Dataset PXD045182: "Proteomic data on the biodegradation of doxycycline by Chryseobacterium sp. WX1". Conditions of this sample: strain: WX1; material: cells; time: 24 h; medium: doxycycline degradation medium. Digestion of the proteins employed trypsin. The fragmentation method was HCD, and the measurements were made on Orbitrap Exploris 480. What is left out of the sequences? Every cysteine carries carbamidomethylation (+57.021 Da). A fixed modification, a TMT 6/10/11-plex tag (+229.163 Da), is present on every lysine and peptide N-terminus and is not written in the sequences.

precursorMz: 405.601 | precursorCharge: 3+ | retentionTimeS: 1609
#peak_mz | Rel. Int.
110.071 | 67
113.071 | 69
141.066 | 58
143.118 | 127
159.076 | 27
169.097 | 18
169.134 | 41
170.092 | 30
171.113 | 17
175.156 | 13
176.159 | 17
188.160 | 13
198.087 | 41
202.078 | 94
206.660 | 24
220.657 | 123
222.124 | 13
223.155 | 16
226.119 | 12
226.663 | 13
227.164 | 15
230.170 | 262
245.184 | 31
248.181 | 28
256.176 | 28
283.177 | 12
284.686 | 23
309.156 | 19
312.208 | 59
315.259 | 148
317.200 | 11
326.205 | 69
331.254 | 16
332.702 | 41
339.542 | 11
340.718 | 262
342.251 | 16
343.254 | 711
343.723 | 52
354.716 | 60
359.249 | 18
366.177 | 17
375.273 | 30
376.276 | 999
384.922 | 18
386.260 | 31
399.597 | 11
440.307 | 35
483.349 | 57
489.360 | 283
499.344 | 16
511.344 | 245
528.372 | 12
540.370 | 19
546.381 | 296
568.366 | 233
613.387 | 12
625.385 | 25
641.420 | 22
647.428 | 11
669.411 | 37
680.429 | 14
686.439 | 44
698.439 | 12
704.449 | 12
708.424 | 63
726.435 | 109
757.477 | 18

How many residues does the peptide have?
It contains 8 residues.

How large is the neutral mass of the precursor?
1213.781 Da, where the mass equals 3 times (m/z − 1.00728).

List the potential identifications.
IPAGTGLK
Est. probability: 99%
Could also be: n/a

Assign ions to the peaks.
376.276 -> y1, 489.360 -> y2, 245.184 -> y2 2+, 546.381 -> y3, 647.428 -> y4, 704.449 -> y5, 343.254 -> b1, 440.307 -> b2, 511.344 -> b3, 568.366 -> b4, 669.411 -> b5, 726.435 -> b6, 359.249 -> y1-NH3, 528.372 -> y3-H2O, 686.439 -> y5-H2O, 343.723 -> y5-H2O 2+, 757.477 -> y6-H2O, 708.424 -> b6-H2O, 315.259 -> a1, 483.349 -> a3, 540.370 -> a4, 641.420 -> a5, 698.439 -> a6, 399.597 -> p-H2O 3+, 141.066 -> int GT-H2O, 143.118 -> int GL-CO, 159.076 -> int GT, 169.097 -> int PA, 171.113 -> int GL, 226.119 -> int PAG, 230.170 -> tag ion